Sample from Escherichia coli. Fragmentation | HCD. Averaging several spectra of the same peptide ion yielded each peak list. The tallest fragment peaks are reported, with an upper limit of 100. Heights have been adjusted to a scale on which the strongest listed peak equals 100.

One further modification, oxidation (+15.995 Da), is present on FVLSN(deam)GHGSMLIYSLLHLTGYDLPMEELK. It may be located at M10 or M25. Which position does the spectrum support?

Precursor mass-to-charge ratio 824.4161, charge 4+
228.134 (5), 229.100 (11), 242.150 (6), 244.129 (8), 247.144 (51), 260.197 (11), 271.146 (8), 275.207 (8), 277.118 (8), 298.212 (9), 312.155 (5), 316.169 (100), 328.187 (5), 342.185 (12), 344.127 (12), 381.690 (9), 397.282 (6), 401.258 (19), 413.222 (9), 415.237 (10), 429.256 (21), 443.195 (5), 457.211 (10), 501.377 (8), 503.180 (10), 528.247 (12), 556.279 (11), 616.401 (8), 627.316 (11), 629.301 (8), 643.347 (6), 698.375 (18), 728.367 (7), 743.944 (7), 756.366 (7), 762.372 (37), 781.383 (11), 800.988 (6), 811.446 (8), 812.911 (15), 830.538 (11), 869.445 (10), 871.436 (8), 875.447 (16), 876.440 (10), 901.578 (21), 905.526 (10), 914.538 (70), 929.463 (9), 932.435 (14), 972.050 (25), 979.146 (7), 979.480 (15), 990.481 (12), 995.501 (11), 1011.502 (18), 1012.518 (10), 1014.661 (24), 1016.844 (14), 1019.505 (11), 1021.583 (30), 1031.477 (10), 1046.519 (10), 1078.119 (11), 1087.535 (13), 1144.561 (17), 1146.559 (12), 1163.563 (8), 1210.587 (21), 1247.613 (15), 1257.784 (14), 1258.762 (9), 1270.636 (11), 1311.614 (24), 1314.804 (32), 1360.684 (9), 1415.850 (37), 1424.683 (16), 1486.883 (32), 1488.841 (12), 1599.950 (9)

The modification is located at M25, i.e. FVLSN(deam)GHGSMLIYSLLHLTGYDLPM(ox)EELK. Checked against b11 at 1144.561, y10 at 1210.587 and y11 at 1311.614: M25 fits, no fit for M10.

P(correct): 99%
Assigned peaks: 260.197 y2, 762.372 y6, 381.690 y6(2+), 875.447 y7, 990.481 y8, 1210.587 y10, 1311.614 y11, 1424.683 y12, 781.383 y13(2+), 1019.505 y17(2+), 979.146 y26(3+), 1016.844 y27(3+), 247.144 b2, 756.366 b7, 1031.477 b10, 1144.561 b11, 698.375 y6-CH4SO, 811.446 y7-CH4SO, 1146.559 y10-CH4SO, 1247.613 y11-CH4SO, 1360.684 y12-CH4SO, 929.463 y16-NH3(2+), 429.256 b4-H2O, 728.367 a7, 503.180 internal-PM(ox)EE, 876.440 y7+i, 979.480 y26(3+)+i